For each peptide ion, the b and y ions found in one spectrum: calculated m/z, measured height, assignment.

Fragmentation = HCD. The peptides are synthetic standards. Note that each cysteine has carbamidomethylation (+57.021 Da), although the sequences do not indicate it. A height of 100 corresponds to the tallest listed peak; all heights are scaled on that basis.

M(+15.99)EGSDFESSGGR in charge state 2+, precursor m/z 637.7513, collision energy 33
175.119 4 y1+
232.140 4 y2+
277.085 42 b2+
289.162 13 y3+
334.107 14 b3+
370.172 1 y7++
376.194 19 y4+
421.139 6 b4+
463.226 63 y5+
536.166 7 b5+
592.269 52 y6+
739.337 57 y7+
854.364 38 y8+
941.396 30 y9+
998.417 100 y10+
1127.460 16 y11+

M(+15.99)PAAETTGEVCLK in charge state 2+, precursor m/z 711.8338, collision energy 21
147.113 21 y1+
245.095 100 b2+
260.197 18 y2+
316.133 63 b3+
387.170 77 b4+
420.228 42 y3+
516.212 55 b5+
518.753 2 y9++
519.296 35 y4+
554.271 2 y10++
589.790 17 y11++
617.260 22 b6+
638.316 40 y12++
705.360 80 y6+
718.308 17 b7+
775.329 3 b8+
806.408 56 y7+
904.372 16 b9+
907.455 95 y8+
1003.440 13 b10+
1036.498 88 y9+
1107.535 98 y10+
1163.471 7 b11+
1178.572 53 y11+
1275.625 16 y12+
1276.555 18 b12+

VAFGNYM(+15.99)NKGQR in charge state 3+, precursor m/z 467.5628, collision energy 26
171.113 19 b2+
175.119 2 y1+
360.199 8 y3+
375.190 1 y6++
456.721 6 y7++
488.294 2 y4+
513.743 13 y8++
542.254 44 y9++
602.337 4 y5+
615.788 100 y10++
651.306 50 y11++
652.309 6 b6+
749.372 5 y6+
912.436 2 y7+
1083.500 2 y9+

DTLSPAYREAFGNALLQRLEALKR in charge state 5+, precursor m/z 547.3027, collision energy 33
175.119 27 y1+
217.082 34 b2+
244.171 2 y4++
303.214 2 y2+
330.166 6 b3+
376.240 4 y9+++
413.935 6 y10+++
416.298 2 y3+
417.198 6 b4+
437.614 2 y11+++
443.285 4 y7++
475.628 1 y12+++
487.335 6 y4+
494.635 2 y13+++
507.314 28 y8++
563.856 100 y9++
616.378 1 y5+
620.398 57 y10++
655.917 27 y11++
662.385 7 y17+++
712.938 14 y12++
716.739 29 y18+++
729.462 2 y6+
740.418 65 y19+++
741.449 34 y13++
772.769 73 y20+++
801.780 16 y21+++
814.983 7 y14++
850.502 1 y15++
885.563 2 y7+
915.023 2 y16++

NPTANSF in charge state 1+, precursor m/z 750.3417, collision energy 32
212.103 100 b2+
253.118 22 y2+
313.151 60 b3+
367.161 39 y3+
384.188 57 b4+
585.263 23 b6+
636.299 43 y6+

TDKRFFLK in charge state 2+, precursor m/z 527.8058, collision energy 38
147.113 100 y1+
217.082 10 b2+
260.197 27 y2+
324.677 3 b5++
355.721 3 y5++
398.211 5 b6++
407.265 4 y3+
419.769 46 y6++
477.282 13 y7++
501.278 20 b4+
554.334 4 y4+
648.346 12 b5+
710.435 35 y5+
795.415 40 b6+
838.530 19 y6+
908.499 22 b7+
953.557 10 y7+

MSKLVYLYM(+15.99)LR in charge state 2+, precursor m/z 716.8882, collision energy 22
175.119 6 y1+
219.080 3 b2+
288.203 5 y2+
347.175 28 b3+
435.238 10 y3+
460.259 50 b4+
559.327 64 b5+
598.302 33 y4+
607.852 43 y9++
651.368 12 y10++
711.386 35 y5+
722.391 17 b6+
835.475 17 b7+
874.449 100 y6+
973.518 57 y7+
998.538 4 b8+
1086.602 33 y8+
1145.573 3 b9+
1214.697 2 y9+
1258.657 3 b10+
1301.729 2 y10+

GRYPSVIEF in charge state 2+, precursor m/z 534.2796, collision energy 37
166.086 65 y1+
214.130 7 b2+
295.129 3 y2+
330.677 2 b6++
377.193 8 b3+
561.278 22 b5+
660.346 100 b6+
773.430 37 b7+
902.473 24 b8+